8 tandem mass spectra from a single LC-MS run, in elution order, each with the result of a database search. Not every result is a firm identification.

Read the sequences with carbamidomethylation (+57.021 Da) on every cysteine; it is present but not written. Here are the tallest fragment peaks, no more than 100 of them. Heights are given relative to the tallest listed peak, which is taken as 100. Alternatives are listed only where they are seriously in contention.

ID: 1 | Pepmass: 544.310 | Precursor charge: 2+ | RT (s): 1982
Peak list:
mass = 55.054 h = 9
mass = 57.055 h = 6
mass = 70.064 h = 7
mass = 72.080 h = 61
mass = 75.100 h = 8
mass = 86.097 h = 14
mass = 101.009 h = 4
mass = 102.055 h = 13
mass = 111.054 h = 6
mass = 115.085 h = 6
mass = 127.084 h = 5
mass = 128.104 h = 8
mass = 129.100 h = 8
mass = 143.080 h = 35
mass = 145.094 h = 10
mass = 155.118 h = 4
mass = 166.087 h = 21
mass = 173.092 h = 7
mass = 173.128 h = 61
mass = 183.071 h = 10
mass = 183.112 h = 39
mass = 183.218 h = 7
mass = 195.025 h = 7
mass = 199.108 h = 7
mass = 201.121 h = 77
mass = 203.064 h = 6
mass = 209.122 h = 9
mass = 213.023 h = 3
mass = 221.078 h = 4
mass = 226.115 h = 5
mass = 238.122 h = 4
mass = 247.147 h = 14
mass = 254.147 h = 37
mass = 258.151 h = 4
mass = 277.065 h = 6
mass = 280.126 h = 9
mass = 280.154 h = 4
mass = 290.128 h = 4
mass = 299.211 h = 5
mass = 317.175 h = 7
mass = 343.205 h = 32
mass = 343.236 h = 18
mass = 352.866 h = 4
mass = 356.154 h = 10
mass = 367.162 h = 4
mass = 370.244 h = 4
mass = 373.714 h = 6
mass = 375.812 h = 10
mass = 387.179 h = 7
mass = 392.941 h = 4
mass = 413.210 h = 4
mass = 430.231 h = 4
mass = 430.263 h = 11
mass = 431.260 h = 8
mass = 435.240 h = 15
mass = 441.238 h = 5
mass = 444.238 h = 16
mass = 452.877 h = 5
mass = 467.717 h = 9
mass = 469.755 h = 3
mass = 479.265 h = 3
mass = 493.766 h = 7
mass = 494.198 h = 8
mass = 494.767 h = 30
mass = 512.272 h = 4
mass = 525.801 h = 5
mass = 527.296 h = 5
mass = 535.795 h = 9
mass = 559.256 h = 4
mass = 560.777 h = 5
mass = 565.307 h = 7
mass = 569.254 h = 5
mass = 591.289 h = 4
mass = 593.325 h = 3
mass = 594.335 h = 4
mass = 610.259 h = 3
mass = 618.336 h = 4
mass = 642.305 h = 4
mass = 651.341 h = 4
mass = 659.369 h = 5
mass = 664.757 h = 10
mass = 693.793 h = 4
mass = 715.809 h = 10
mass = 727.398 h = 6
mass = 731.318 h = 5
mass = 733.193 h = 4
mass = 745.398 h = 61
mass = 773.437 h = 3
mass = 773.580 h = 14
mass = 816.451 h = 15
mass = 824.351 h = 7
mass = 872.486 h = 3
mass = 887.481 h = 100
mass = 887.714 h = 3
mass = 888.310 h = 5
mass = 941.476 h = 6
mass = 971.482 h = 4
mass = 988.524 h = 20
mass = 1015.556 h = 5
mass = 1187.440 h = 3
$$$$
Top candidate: VTAASDLSPVK [90%]
Explained intensity: 58% | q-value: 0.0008 | Source protein: Pectinesterase (L484_011120, W9QFI6)
Explained peaks: 887.481 (y_9) | 201.121 (b_2) | 173.128 (a_2) | 72.080 (immonium V) | 745.398 (y_7) | 183.112 (b_2-18) | 254.147 (b_3-18) | 143.080 (int AA) | 494.767 (y_10^2) | 988.524 (y_10) | 343.236 (y_3) | 444.238 (y_9^2) | 435.240 (y_9-18^2) | 816.451 (y_8) | 86.097 (immonium L/I) | 430.263 (y_4) | 535.795 (precursor-17^2) | 129.100 (y_1-18) | 173.092 (int TA) | 70.064 (immonium P) | 115.085 (int AA-28) | 727.398 (y_7-18) | 203.064 (int SD) | 941.476 (b_10) | 971.482 (y_10-17) | 430.231 (b_5)

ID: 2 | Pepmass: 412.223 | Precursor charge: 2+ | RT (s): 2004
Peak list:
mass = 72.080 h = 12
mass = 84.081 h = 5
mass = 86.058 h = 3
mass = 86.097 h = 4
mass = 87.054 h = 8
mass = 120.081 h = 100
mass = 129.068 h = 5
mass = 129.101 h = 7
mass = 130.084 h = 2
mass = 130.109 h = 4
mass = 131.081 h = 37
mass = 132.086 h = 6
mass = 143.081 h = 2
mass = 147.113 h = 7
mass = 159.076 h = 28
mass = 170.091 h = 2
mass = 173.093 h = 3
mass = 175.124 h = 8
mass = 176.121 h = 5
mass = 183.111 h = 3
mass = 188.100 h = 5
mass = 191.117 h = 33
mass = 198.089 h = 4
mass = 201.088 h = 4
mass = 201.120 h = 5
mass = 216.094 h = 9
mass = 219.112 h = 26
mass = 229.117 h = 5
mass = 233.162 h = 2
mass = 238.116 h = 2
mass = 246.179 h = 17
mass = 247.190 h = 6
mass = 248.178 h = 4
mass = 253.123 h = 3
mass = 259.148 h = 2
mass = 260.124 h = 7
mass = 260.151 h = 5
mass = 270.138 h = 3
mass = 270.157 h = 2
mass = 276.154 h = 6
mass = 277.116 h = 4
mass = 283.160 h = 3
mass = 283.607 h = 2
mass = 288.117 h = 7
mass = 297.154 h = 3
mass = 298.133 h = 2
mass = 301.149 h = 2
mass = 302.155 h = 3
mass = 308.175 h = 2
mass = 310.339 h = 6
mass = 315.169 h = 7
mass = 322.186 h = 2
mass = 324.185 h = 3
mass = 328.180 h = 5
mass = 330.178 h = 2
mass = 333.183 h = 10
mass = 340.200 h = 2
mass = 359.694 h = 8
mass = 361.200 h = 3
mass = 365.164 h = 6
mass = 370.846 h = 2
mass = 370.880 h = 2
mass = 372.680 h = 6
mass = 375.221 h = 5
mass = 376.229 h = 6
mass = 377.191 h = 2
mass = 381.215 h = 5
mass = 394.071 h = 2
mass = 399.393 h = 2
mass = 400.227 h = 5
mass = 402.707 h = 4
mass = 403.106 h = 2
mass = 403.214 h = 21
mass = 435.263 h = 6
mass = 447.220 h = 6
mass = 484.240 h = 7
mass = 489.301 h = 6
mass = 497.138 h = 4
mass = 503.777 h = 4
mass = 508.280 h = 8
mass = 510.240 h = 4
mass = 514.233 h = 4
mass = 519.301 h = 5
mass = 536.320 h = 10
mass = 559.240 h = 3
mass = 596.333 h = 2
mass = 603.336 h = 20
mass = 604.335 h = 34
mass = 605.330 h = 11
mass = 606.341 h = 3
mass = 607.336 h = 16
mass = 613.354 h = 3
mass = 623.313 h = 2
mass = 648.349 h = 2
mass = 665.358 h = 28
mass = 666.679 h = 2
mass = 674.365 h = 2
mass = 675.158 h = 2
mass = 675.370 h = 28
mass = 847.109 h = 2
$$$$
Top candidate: SAETLFR [45%]
Explained peaks: 120.081 (immonium F) | 131.081 (a_2) | 159.076 (b_2) | 665.358 (y_5) | 403.214 (precursor-18^2) | 536.320 (y_4) | 333.183 (y_5^2) | 359.694 (y_6-18^2) | 260.124 (a_3) | 484.240 (b_5-18) | 288.117 (b_3) | 132.086 (a_2 M+1) | 435.263 (y_3) | 260.151 (y_4-17^2) | 86.097 (immonium L/I) | 322.186 (y_2)

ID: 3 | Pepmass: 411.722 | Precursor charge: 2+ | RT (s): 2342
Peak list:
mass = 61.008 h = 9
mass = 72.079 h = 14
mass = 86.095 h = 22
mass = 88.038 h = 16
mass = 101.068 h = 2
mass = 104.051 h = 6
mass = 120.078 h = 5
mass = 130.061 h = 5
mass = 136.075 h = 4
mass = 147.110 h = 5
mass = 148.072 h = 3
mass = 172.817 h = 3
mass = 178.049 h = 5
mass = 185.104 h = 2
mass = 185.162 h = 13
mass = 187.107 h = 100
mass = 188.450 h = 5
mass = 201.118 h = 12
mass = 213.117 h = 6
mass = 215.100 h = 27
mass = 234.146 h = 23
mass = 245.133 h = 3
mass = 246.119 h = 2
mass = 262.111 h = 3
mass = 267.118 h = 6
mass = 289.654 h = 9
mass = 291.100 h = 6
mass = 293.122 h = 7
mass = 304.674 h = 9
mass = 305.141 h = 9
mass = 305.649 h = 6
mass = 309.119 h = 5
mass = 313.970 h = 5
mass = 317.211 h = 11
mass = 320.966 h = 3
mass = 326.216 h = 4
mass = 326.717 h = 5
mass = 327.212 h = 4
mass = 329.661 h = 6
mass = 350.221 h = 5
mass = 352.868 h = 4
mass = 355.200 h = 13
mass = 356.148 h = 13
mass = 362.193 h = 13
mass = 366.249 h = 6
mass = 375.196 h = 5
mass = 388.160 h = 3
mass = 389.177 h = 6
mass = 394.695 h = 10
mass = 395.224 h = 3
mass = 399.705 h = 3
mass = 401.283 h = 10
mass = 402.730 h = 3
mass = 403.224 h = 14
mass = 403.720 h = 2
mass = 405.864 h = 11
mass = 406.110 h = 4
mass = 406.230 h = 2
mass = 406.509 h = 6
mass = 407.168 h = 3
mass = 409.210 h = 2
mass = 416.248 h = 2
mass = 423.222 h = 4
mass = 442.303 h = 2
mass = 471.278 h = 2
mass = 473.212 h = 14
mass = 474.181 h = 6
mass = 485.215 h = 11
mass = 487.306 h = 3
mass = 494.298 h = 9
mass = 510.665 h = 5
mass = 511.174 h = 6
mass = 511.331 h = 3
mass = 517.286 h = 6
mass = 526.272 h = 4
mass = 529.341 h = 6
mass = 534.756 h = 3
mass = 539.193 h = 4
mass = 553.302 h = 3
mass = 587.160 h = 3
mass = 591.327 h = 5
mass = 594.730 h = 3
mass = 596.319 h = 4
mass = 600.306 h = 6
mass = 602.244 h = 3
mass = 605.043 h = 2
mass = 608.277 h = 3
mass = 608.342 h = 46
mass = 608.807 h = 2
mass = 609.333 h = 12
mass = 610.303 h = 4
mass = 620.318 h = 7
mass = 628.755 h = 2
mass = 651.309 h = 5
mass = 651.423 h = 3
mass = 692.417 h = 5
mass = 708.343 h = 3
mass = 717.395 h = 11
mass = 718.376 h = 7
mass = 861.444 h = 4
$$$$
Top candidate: DVNFLSK [50%]
Explained peaks: 187.107 (a_2) | 608.342 (y_5) | 215.100 (b_2) | 234.146 (y_2) | 86.095 (immonium L/I) | 88.038 (a_1) | 72.079 (immonium V) | 494.298 (y_4) | 304.674 (y_5^2) | 147.110 (y_1)

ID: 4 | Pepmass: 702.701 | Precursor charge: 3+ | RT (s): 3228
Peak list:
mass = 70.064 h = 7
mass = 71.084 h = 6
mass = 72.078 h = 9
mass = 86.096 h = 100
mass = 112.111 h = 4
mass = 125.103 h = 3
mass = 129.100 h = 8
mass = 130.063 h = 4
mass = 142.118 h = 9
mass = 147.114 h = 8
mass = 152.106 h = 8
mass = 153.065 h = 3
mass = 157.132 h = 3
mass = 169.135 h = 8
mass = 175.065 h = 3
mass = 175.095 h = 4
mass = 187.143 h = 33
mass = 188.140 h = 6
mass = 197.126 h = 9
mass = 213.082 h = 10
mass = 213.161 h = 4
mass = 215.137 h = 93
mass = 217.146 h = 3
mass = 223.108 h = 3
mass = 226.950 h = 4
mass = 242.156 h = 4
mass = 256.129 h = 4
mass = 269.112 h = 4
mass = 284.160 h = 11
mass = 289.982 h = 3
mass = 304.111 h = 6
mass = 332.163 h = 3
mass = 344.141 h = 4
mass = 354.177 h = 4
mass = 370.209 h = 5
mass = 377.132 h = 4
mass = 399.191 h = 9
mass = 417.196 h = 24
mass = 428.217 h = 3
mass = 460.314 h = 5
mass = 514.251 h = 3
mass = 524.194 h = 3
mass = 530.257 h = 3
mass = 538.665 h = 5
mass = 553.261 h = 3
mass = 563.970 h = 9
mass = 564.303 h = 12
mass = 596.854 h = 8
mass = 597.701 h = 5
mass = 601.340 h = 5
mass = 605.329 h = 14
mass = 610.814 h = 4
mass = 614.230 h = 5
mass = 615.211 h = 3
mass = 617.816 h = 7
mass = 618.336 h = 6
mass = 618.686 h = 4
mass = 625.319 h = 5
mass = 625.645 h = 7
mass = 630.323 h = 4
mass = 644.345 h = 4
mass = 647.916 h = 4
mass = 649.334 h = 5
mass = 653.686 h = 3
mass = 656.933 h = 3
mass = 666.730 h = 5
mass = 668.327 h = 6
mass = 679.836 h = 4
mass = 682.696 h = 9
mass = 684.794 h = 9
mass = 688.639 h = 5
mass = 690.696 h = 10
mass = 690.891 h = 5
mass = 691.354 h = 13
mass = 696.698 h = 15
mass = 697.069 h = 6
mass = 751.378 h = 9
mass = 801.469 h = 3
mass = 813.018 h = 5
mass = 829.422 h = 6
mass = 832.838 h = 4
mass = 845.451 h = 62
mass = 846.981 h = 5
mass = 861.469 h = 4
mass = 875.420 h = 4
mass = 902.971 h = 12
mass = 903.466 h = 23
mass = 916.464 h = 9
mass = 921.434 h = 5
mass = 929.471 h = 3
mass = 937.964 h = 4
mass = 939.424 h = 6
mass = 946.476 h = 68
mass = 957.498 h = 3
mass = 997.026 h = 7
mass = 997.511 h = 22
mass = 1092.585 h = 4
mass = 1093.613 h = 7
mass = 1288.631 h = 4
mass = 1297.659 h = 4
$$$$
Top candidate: LTSDPTTRPYLQQPDFVK [90%]
Explained intensity: 57% | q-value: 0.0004 | Source protein: Heat shock protein STI (L484_019004, W9R4M6)
Explained peaks: 86.096 (immonium L/I) | 215.137 (b_2) | 946.476 (y_16^2) | 845.451 (y_14^2) | 187.143 (a_2) | 417.196 (b_4) | 903.466 (y_15^2 M+1) | 696.698 (precursor-18^3) | 605.329 (y_5) | 902.971 (y_15^2) | 284.160 (b_3-18) | 399.191 (b_4-18) | 751.378 (b_13^2) | 197.126 (y_3^2) | 72.078 (immonium V) | 147.114 (y_1) | 70.064 (immonium P) | 617.816 (y_10^2) | 304.111 (int TSD) | 370.209 (int LQQ) | 630.323 (int PYLQQ) | 354.177 (int QQP) | 937.964 (y_16-17^2) | 514.251 (b_5) | 957.498 (y_8-17) | 428.217 (b_8-17^2)

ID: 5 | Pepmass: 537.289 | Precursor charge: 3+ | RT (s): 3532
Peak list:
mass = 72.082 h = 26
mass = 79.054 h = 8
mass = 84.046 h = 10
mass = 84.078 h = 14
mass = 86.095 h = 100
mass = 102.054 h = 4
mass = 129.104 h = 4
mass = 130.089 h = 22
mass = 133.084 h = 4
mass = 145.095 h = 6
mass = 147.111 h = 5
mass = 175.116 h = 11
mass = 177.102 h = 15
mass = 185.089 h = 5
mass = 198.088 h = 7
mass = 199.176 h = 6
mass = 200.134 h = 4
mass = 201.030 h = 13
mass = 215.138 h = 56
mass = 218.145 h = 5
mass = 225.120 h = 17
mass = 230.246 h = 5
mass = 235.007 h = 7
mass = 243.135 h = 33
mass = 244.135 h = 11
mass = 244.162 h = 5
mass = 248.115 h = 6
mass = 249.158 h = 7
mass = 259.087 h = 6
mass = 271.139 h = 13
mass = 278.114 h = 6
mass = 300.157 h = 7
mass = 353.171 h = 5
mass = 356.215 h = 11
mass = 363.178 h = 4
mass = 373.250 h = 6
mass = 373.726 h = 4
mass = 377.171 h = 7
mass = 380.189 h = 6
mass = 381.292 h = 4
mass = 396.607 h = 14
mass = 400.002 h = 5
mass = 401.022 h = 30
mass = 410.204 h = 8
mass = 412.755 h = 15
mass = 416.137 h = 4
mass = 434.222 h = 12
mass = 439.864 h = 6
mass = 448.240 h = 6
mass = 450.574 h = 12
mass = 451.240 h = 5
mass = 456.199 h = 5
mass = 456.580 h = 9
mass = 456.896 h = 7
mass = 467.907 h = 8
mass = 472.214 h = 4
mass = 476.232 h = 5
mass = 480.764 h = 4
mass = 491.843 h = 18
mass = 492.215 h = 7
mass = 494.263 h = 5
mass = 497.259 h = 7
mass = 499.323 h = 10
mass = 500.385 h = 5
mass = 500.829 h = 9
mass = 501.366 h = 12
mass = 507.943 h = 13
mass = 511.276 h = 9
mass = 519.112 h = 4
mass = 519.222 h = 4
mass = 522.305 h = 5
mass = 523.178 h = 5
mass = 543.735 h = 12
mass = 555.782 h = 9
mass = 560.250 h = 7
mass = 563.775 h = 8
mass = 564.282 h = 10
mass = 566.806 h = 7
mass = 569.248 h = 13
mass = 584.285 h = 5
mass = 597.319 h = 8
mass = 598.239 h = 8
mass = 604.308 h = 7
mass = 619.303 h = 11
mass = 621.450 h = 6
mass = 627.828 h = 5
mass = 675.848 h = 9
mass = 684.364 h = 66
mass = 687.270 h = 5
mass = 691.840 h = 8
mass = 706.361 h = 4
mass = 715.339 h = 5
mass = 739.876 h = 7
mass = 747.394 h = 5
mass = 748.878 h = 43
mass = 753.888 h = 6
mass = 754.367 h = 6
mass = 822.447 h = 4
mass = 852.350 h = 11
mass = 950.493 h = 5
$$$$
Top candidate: LELQELHSALEEAK [99%]
Explained intensity: 39% | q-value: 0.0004 | Source protein: Nudix hydrolase 3 (L484_004408, W9RW18)
Explained peaks: 86.095 (immonium L/I) | 684.364 (y_12^2) | 215.138 (a_2) | 748.878 (y_13^2) | 243.135 (b_2) | 225.120 (b_2-18) | 434.222 (y_8-17^2) | 356.215 (b_3) | 619.303 (y_11-17^2) | 84.046 (immonium E-18) | 456.580 (y_12^3) | 511.276 (b_9^2) | 675.848 (y_12-17^2) | 739.876 (y_13-18^2) | 747.394 (y_7) | 147.111 (y_1) | 627.828 (y_11^2) | 476.232 (y_4) | 950.493 (b_8) | 102.054 (immonium E)

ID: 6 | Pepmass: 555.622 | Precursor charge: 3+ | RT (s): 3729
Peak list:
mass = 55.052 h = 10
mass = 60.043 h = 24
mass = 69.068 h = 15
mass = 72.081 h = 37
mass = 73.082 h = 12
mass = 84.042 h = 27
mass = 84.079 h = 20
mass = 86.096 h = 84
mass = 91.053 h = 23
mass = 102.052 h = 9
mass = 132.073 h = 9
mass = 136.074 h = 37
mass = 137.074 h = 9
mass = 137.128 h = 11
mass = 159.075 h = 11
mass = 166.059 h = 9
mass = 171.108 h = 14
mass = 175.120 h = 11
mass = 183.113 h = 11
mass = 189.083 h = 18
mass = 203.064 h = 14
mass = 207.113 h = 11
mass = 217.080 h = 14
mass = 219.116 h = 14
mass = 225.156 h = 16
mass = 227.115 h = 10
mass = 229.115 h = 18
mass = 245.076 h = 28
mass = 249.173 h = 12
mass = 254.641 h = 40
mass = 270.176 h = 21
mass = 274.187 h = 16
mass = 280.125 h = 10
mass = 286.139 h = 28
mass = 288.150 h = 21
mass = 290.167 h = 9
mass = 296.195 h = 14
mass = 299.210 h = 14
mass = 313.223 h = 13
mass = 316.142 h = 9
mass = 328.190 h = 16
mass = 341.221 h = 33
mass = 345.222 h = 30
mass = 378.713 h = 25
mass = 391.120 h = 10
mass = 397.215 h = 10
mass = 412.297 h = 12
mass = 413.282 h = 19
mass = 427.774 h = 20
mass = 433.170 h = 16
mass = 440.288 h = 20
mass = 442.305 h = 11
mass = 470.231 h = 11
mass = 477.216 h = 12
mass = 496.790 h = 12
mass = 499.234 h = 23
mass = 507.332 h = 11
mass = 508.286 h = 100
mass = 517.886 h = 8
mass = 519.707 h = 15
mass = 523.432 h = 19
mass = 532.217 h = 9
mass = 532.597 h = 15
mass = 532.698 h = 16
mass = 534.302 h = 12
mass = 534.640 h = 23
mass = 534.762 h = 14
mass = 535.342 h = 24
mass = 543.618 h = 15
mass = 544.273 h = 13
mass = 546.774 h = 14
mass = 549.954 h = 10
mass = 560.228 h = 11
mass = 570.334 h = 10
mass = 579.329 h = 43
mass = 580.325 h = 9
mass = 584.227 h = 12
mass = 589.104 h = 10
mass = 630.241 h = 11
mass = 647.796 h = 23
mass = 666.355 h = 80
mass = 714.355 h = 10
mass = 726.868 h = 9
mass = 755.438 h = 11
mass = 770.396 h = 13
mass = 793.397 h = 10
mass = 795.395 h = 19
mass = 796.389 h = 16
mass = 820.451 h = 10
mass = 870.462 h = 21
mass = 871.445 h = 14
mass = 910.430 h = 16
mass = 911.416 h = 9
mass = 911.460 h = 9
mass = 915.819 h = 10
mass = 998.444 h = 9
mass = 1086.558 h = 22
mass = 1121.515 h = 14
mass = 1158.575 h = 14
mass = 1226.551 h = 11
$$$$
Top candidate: IGVAVDLSDESAYAVR [99%]
Explained intensity: 38% | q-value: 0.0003 | Source protein: UspA domain-containing protein (L484_000044, W9SF43)
Explained peaks: 508.286 (y_4) | 86.096 (immonium L/I) | 666.355 (y_6) | 579.329 (y_5) | 72.081 (immonium V) | 136.074 (immonium Y) | 341.221 (b_4) | 345.222 (y_3) | 286.139 (int AVD) | 499.234 (y_9^2) | 870.462 (b_9) | 440.288 (b_5) | 795.395 (y_7) | 328.190 (int VDL) | 910.430 (y_8) | 274.187 (y_2) | 546.774 (y_10-18^2) | 313.223 (a_4) | 175.120 (y_1) | 755.438 (b_8) | 549.954 (precursor-17^3) | 290.167 (y_5^2)

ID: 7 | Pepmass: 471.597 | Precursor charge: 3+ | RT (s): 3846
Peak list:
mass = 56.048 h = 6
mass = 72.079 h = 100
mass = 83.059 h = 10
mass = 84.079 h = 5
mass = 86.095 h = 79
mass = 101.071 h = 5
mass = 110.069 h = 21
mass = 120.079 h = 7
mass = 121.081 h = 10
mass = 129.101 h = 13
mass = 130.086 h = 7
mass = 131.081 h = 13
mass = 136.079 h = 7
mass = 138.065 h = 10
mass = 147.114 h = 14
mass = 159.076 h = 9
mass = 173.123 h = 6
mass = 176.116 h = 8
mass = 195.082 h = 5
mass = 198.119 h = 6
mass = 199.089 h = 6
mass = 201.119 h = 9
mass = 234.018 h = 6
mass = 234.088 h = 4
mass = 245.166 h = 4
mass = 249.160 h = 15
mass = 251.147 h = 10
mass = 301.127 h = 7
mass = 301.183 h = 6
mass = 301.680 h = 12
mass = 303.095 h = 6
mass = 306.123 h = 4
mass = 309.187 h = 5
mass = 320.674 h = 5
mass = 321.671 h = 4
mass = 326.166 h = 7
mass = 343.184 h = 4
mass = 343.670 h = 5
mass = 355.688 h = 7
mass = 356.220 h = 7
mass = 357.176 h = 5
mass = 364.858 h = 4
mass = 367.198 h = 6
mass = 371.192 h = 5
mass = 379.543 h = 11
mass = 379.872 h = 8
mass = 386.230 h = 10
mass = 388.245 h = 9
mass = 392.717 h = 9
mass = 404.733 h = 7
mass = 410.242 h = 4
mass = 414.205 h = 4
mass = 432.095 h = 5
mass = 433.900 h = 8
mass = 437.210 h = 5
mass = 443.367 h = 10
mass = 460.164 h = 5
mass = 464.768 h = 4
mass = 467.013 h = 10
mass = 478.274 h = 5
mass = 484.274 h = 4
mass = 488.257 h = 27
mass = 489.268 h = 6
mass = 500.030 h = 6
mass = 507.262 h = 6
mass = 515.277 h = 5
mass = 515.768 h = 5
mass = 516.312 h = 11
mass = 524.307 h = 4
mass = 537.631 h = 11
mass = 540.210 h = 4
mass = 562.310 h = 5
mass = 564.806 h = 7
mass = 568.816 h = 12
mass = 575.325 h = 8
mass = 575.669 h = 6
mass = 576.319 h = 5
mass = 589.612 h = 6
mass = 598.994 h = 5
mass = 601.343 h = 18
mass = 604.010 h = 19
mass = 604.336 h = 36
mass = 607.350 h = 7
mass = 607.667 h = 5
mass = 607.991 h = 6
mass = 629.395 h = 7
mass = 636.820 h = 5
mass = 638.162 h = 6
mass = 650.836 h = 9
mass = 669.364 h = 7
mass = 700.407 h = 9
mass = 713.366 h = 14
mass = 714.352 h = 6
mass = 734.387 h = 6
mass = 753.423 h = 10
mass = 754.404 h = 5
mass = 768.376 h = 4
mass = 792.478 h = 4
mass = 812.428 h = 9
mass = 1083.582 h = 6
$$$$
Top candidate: LYHLDAVLGHFK [99%]
Explained intensity: 40% | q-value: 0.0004 | Source protein: Glutathione S-transferase (L484_025426, W9RCX8)
Explained peaks: 72.079 (immonium V) | 86.095 (immonium L/I) | 488.257 (y_4) | 110.069 (immonium H) | 601.343 (y_5) | 249.160 (a_2) | 147.114 (y_1) | 713.366 (b_6) | 129.101 (y_1-18) | 568.816 (y_10^2) | 379.543 (y_10^3) | 386.230 (y_7^2) | 812.428 (b_7) | 700.407 (y_6) | 433.900 (y_11^3) | 120.079 (immonium F) | 130.086 (y_1-17) | 321.671 (b_5^2)

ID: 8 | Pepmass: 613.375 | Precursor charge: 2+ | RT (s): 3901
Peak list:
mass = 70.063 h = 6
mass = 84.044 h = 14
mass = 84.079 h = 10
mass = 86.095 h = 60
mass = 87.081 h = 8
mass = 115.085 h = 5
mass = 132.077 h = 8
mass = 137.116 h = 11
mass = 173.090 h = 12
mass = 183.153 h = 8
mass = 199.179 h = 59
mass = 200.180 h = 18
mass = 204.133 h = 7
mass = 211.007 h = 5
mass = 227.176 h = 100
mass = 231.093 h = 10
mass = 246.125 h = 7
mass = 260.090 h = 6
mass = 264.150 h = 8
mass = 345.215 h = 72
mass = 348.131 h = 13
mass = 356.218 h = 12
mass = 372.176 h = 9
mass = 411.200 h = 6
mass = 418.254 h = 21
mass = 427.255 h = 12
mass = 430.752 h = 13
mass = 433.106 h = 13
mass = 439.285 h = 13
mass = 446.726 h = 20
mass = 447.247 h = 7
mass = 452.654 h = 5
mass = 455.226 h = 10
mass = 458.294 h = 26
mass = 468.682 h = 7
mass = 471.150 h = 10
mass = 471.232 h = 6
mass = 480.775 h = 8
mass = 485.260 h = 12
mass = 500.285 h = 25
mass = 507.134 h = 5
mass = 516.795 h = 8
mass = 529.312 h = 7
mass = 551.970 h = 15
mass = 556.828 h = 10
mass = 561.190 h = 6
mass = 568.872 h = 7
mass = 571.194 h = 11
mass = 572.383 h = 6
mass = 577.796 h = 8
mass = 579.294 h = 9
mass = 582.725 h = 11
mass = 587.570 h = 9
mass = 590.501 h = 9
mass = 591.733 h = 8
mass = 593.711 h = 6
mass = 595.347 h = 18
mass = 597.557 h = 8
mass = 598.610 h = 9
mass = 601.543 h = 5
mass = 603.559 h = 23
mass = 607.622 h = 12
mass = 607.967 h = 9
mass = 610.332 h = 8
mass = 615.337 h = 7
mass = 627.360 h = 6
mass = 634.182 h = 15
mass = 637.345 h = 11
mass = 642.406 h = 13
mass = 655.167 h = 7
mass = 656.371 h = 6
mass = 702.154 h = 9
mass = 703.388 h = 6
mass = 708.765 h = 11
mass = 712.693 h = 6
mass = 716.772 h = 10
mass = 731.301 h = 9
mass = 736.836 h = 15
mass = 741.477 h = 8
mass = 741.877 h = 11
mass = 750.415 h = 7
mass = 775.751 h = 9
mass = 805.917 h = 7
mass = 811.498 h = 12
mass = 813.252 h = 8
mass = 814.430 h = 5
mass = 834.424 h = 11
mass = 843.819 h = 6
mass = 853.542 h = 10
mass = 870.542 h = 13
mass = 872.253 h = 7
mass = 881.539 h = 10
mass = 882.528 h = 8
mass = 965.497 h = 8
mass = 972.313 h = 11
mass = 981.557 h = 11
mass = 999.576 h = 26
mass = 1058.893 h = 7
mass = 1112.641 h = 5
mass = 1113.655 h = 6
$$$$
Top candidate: ILEEVALIPTK [99%]
Explained intensity: 43% | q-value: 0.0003 | Source protein: 40S ribosomal protein S17-4 (L484_027227, W9S189)
Explained peaks: 227.176 (b_2) | 345.215 (y_3) | 86.095 (immonium L/I) | 199.179 (a_2) | 458.294 (y_4) | 999.576 (y_9) | 500.285 (y_9^2) | 84.044 (immonium E-18) | 870.542 (y_8) | 642.406 (y_6) | 485.260 (b_4) | 356.218 (b_3) | 427.255 (y_8-17^2) | 637.345 (b_6-18) | 981.557 (y_9-18) | 556.828 (y_10^2) | 881.539 (b_8) | 853.542 (a_8) | 84.079 (immonium K-17) | 372.176 (int LEE) | 741.477 (y_7) | 70.063 (immonium P) | 1112.641 (y_10)

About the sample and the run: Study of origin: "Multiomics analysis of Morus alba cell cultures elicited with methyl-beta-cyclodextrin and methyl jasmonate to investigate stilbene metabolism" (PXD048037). Sample origin: Morus alba. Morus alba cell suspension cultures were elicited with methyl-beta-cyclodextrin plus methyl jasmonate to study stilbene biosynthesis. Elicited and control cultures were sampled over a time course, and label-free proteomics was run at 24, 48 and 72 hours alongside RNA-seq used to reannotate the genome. Experimental condition: material: suspension culture cells; extract: total protein, phenol extraction, tryptic digest; time: 24 h. Digestion was done with trypsin. Spectra from 6550 iFunnel Q-TOF LC/MS, fragmentation method CID.